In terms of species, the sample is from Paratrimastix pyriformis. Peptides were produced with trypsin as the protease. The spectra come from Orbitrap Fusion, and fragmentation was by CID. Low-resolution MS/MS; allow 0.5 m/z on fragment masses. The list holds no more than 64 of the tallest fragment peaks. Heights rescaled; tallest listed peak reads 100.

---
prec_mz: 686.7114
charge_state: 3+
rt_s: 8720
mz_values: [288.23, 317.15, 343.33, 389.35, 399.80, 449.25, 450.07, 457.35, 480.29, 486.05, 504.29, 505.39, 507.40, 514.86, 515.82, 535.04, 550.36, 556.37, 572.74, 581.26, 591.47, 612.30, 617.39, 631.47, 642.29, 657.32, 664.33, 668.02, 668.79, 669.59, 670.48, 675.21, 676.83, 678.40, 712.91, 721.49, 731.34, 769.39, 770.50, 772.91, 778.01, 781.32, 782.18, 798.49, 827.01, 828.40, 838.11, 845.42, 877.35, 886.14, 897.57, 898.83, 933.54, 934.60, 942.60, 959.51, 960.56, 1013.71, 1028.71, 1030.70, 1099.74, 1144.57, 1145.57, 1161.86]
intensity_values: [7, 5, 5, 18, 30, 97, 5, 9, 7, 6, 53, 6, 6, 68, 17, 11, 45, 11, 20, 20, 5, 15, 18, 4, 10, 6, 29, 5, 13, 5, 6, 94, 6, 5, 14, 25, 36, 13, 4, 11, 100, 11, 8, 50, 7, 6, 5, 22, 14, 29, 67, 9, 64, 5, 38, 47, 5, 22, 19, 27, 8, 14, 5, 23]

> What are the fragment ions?
288.23 y2 +LR | 389.35 y3 +T | 504.29 y4 +D | 617.39 y5 +I | 731.34 y6 +N | 845.42 y7 +N | 959.51 y8 +N | 480.29 y8(2+) | 581.26 y10(2+) +MA | 457.35 b2 +[TMT6plex]-NL | 556.37 b3 +V | 798.49 b5 +EL | 399.80 b5(2+) | 897.57 b6 +V | 1028.71 b7 +M | 514.86 b7(2+) | 1099.74 b8 +A | 550.36 b8(2+) | 664.33 b10(2+) +NN | 721.49 b11(2+) +N | 778.01 b12(2+) +I | 886.14 b14(2+) +DT | 942.60 b15(2+) +L | 828.40 y7-NH3 | 1144.57 y10-NH3 | 678.40 y12-H2O(2+) | 933.54 b15-H2O(2+) | 505.39 y4+i | 960.56 y8+i | 1145.57 y10-NH3+i

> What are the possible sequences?
1) [TMT6plex]-NLVELVMANNNIDTLR | 0.99